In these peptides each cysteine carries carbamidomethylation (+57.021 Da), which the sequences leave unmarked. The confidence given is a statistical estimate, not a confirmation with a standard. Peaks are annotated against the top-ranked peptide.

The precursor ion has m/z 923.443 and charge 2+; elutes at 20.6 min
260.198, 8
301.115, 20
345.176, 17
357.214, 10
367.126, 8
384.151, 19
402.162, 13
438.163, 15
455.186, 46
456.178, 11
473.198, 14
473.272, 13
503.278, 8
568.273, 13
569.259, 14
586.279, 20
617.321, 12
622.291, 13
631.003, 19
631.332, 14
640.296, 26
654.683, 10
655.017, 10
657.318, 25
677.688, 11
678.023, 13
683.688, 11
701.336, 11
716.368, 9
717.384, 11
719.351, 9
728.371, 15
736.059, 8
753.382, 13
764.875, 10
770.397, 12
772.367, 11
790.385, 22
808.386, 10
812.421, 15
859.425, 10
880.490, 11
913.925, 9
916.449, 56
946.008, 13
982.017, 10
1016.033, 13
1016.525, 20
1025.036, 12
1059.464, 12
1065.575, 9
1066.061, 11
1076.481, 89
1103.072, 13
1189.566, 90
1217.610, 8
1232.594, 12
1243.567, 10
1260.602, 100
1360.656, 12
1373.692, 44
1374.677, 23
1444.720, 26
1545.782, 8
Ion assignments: 260.20: y2, 301.12: b3, 357.21: y3-NH3, 384.15: b4-H2O, 402.16: b4, 455.19: b5-H2O, 456.18: b5-NH3, 473.20: b5, 503.28: y4, 568.27: b6-H2O, 569.26: b6-NH3, 586.28: b6, 617.32: y5, 622.29: y11-NH3 2+, 640.30: b7-NH3, 657.32: b7, 728.37: y6-NH3, 753.38: b8-NH3, 764.88: y14-NH3 2+, 770.40: b8, 859.43: y7, 916.45: y8, 1059.46: y9-NH3, 1076.48: y9, 1189.57: y10, 1243.57: y11-NH3, 1260.60: y11, 1373.69: y12, 1444.72: y13, 1545.78: y14
Top hit: DNATALALCGNQNENLK
Confidence: confident
Monoisotopic mass: 1844.8687 Da; Measured neutral mass: 1844.871 Da

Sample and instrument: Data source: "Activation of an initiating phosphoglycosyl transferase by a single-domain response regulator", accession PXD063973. In terms of species, the sample is from Myxococcus xanthus DK 1622. Sample conditions: strain: DK1622 background; material: cells. Enzymatic digestion was performed using trypsin. Fragmentation was carried out by HCD, with Orbitrap Exploris 480 as the instrument.